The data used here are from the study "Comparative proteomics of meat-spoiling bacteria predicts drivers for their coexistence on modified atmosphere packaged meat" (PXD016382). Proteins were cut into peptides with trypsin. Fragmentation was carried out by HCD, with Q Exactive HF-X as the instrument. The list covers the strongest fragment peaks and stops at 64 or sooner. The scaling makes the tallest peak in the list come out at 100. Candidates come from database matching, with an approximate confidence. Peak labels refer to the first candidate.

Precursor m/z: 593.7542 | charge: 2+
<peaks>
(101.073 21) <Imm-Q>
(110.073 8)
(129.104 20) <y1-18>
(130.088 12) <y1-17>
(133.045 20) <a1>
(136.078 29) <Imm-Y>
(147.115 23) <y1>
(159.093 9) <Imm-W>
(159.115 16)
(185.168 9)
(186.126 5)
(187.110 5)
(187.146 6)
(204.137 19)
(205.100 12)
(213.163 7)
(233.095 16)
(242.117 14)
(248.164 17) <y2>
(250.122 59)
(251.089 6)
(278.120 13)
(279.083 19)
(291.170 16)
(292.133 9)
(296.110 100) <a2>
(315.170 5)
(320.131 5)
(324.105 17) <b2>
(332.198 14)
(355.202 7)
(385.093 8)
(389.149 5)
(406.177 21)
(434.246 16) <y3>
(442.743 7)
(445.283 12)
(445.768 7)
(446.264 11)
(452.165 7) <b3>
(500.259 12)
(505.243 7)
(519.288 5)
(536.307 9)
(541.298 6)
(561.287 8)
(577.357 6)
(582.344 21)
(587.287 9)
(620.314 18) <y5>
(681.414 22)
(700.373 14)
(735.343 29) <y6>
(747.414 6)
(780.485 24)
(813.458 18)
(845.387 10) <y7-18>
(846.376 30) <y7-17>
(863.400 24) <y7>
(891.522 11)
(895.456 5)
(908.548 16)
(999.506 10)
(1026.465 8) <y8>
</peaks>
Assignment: C(cam)YQDGEWTK
P(correct): 0.99
PTMs: carbamidomethylation on C1 | Formula: C51H71N13O18S | Theoretical neutral mass: 1185.4761 Da | Precursor mass error: +15.0 ppm | Share of listed intensity explained: 43% | Bonds covered: 7 of 8 | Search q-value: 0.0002 | From protein: Zinc ribbon domain-containing protein (RAK27_10300, A0AAW9JU52) | Organism: Carnobacterium maltaromaticum | Order not shown by the fragments: G5-E6
Further peaks fit a co-eluting peptide: NYQVVHIQGK, charge 2, m/z 593.33; its peaks: 204.137 y2, 332.198 y3, 406.177 b3, 445.283 y4, 505.243 b4, 582.344 y5, 681.414 y6, 780.485 y7, 908.548 y8